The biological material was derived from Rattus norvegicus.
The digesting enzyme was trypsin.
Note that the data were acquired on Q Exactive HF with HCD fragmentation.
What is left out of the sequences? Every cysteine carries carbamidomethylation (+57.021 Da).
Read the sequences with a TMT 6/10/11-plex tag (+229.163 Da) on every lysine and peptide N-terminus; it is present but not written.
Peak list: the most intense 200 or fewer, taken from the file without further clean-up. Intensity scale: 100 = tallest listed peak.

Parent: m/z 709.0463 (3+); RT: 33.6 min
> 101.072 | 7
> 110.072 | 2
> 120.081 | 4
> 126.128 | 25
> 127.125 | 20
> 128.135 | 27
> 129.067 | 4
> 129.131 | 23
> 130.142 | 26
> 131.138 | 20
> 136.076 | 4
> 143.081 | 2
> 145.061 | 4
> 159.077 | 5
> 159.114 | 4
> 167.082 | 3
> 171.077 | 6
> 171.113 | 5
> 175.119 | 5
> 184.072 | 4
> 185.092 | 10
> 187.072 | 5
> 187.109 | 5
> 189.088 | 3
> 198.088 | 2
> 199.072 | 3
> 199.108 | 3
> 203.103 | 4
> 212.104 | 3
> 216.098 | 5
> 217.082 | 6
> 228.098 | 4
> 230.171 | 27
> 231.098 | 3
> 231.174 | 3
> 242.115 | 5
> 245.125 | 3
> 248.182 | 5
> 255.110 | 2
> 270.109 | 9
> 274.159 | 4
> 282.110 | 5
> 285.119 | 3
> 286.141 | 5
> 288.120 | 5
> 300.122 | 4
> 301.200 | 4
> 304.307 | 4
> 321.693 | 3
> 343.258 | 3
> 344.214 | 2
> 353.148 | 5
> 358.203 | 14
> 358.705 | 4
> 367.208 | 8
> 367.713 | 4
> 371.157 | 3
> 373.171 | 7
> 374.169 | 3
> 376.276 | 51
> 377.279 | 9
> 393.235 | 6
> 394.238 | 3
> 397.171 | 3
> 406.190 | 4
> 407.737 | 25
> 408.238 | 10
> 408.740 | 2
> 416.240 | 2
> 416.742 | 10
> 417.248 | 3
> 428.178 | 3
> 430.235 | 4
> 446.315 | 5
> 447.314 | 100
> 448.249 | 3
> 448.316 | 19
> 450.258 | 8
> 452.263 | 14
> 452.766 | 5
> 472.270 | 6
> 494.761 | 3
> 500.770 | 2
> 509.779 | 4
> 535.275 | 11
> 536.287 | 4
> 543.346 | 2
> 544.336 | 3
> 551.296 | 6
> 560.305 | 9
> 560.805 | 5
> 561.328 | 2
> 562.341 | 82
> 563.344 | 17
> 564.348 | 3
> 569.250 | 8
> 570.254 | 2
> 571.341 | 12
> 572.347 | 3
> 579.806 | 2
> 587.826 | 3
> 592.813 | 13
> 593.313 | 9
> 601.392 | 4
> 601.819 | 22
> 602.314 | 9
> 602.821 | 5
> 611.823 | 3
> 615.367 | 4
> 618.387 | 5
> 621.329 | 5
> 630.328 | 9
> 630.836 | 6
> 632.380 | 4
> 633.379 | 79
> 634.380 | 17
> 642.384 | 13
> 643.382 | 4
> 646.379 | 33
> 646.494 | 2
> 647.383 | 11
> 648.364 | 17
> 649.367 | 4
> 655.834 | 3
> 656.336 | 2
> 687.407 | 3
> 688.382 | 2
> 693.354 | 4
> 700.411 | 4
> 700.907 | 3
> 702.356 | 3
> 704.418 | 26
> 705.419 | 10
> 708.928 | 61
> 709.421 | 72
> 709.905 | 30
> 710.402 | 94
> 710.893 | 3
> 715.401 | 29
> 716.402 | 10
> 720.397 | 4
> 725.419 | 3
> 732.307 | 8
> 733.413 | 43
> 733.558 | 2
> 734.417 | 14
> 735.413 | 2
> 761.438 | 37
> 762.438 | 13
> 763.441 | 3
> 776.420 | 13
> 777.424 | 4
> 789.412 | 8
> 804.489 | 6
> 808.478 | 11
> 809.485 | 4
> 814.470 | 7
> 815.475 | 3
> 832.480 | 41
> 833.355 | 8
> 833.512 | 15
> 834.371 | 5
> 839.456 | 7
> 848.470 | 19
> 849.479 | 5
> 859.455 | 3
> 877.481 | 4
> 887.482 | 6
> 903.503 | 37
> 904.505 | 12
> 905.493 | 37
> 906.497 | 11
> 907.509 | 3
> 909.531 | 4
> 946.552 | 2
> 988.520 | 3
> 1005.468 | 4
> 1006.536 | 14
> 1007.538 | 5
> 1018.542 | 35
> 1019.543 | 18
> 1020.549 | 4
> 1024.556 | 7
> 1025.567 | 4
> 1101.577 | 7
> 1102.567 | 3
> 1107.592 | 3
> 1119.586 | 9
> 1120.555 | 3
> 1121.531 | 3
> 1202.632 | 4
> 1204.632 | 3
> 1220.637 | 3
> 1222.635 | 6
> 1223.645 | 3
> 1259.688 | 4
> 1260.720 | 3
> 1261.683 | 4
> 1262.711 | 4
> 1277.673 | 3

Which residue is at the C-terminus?
K (lysine).

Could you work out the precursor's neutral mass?
(m/z − 1.00728) × 3 = 2124.117 Da.

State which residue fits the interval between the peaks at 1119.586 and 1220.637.
The gap amounts to 101.051; the matching residue is threonine (T) at residue mass 101.048.

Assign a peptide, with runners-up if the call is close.
  YGPVSVADTTGSGAADAK [0.99]

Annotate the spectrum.
376.276	y1
447.314	y2
562.341	y3
633.379	y4
704.418	y5
761.438	y6
848.470	y7
905.493	y8
1006.536	y9
1107.592	y10
393.235	b1
450.258	b2
646.379	b4
733.413	b5
832.480	b6
1018.542	b8
1119.586	b9
1220.637	b10
1277.673	b11
544.336	y3-H2O
615.367	y4-H2O
887.482	y8-H2O
988.520	y9-H2O
494.761	y9-H2O(2+)
715.401	b5-H2O
814.470	b6-H2O
1101.577	b9-H2O
1202.632	b10-H2O
618.387	a4
705.419	a5
804.489	a6
101.072	int(GA-CO)
129.067	int(GA)
143.081	int(AA)
145.061	int(GS)
159.077	int(TG)
159.114	int(VS-CO)
171.113	int(VA)
185.092	int(TT-H2O)
187.072	int(AD)
187.109	int(VS)
189.088	int(DT-CO)
198.088	int(SGA-H2O)
199.072	int(DT-H2O)
203.103	int(TT)
216.098	int(SGA)
217.082	int(DT)
270.109	int(ADT-H2O)
286.141	int(VAD)
288.120	int(ADT)
373.171	int(SVAD)
136.076	imm Y
230.171	cleaved tag
126.128	reporter
127.125	reporter
128.135	reporter
129.131	reporter
130.142	reporter
131.138	reporter
231.174	cleaved tag isotope
377.279	y1 isotope
394.238	b1 isotope
448.316	y2 isotope
563.344	y3 isotope
564.348	y3 2nd isotope
634.380	y4 isotope
647.383	b4 isotope
716.402	b5-H2O isotope
734.417	b5 isotope
762.438	y6 isotope
763.441	y6 2nd isotope
815.475	b6-H2O isotope
849.479	y7 isotope
906.497	y8 isotope
1007.538	y9 isotope
1019.543	b8 isotope
1020.549	b8 2nd isotope

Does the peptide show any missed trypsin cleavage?
Count: 0.

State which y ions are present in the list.
y1, y2, y3, y4, y5, y6, y7, y8, y9 and y10.

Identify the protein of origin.
Elongation factor 1-beta (Eef1b2, A6IPG1), residues 79 to 96.

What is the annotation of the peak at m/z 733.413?
Identity of m/z 733.413: b5 - the first 5 residues (YGPVS), charge 1+.